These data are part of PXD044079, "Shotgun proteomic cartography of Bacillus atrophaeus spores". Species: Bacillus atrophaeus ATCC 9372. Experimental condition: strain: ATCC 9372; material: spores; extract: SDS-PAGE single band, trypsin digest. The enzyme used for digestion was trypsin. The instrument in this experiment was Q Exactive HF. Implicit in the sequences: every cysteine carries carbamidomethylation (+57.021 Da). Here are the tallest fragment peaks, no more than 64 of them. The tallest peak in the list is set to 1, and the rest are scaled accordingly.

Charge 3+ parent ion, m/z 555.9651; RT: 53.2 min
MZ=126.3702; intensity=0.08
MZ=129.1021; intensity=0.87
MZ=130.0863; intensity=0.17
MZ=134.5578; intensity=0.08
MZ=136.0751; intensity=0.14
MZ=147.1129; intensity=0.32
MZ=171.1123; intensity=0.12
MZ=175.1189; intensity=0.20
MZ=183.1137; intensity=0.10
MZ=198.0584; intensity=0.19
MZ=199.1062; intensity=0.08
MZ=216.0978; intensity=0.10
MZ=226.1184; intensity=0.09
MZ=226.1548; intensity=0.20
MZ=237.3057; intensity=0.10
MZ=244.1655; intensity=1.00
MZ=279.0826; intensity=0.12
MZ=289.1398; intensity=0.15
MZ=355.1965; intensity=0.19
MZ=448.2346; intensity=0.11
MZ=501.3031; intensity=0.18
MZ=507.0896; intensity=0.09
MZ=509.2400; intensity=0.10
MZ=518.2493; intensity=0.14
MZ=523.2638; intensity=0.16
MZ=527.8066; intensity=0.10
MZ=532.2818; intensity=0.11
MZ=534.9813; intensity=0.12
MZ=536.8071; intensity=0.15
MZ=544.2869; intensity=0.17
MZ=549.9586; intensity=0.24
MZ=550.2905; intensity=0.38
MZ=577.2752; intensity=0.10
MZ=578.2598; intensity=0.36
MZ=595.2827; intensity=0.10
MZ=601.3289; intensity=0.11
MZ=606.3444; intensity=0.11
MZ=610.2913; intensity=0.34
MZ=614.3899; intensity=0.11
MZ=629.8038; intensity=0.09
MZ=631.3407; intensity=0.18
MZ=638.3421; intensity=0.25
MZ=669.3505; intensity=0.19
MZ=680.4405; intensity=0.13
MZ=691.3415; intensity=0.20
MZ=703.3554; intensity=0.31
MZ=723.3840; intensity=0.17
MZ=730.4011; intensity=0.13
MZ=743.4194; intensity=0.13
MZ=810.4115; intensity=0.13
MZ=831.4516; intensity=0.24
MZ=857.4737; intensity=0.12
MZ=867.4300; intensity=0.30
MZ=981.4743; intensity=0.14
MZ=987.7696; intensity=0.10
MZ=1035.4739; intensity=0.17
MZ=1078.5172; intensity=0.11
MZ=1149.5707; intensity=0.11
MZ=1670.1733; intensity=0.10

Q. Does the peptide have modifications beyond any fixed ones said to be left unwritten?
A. None to report.

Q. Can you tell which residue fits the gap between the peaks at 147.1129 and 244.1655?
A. That is a gap of 97.0526, so it matches proline (P) (residue mass 97.0528).

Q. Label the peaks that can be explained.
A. 147.1129 is y1 +K, 244.1655 is y2 +P, 501.3031 is y4 +KE, 614.3899 is y5 +L, 857.4737 is y7 +NE, 669.3505 is y11^2, 216.0978 is b2 +QS, 595.2827 is b5 +IHE, 129.1021 is y1-H2O, 130.0863 is y1-NH3, 226.1548 is y2-H2O, 355.1965 is y3-H2O, 448.2346 is b4-H2O, 577.2752 is b5-H2O, 578.2598 is b5-NH3, 289.1398 is b5-H2O^2, 691.3415 is b6-NH3, 1035.4739 is b9-NH3, 638.3421 is b11-H2O^2, 703.3554 is b12-NH3^2, 549.9586 is prec-H2O^3, 550.2905 is prec-NH3^3

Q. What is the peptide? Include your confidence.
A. QSIHELTNELKEPK [0.99]

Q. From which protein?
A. Flotillin-like protein (BATR1942_13320, A0ABM5M099), residues 490 to 503.

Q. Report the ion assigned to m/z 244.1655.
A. The m/z 244.1655 peak is y2, meaning the last 2 residues (PK), charge 1+.

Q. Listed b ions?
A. b2 and b5.

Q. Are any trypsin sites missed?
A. 1 missed: after K11.